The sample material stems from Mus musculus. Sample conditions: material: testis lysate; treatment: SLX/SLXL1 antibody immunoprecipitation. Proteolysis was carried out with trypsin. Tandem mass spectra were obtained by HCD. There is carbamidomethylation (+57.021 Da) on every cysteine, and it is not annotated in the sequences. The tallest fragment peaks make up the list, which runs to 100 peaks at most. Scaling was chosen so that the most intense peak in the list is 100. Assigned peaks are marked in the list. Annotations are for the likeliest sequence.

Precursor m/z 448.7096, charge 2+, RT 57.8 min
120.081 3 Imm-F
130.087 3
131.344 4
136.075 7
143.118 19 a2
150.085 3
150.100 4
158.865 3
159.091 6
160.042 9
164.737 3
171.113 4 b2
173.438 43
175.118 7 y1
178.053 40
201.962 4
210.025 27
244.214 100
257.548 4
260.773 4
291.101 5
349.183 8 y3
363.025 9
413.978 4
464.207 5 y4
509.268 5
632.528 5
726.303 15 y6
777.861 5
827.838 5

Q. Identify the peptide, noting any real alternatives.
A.
1. GLDFDSSR, 98%

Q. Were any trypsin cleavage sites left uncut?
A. No site was missed.

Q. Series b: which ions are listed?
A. b2.